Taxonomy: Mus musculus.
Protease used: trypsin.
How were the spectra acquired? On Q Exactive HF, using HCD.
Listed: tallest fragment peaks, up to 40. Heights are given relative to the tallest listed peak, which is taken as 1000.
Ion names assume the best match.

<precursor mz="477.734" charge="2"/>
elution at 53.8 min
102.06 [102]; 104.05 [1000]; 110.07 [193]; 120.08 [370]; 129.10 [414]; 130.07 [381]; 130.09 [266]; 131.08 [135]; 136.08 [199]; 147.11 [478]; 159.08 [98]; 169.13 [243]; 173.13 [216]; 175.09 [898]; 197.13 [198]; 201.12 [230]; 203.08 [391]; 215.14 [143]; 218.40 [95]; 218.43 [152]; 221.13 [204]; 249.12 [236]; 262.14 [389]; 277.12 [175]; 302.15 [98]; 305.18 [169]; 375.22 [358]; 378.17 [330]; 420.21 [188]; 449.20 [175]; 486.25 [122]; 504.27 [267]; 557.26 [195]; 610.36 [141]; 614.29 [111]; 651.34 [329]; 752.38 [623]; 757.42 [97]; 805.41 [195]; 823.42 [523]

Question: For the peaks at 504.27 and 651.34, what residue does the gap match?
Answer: Spacing 147.07 -> phenylalanine (F), residue mass 147.07.

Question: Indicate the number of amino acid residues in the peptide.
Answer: 8 amino acid residues.

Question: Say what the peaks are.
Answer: 102.06 -> E immonium | 104.05 -> M immonium | 120.08 -> F immonium | 129.10 -> y1-H2O | 130.09 -> y1-NH3 | 147.11 -> y1 | 175.09 -> a2 | 203.08 -> b2 | 221.13 -> int. TF-CO | 249.12 -> int. TF | 262.14 -> y2 | 277.12 -> int. FE | 375.22 -> y3 | 378.17 -> int. TFE | 449.20 -> int. ATFE | 486.25 -> y4-H2O | 504.27 -> y4 | 651.34 -> y5 | 752.38 -> y6 | 805.41 -> y7-H2O | 823.42 -> y7

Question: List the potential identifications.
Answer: MATFEIDK 99%

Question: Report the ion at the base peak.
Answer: m/z 104.05 = M immonium; the immonium ion of methionine.

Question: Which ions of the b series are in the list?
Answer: b2.

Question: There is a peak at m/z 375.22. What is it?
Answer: The signal at m/z 375.22 corresponds to y3, namely the last 3 residues (IDK), charge 1+.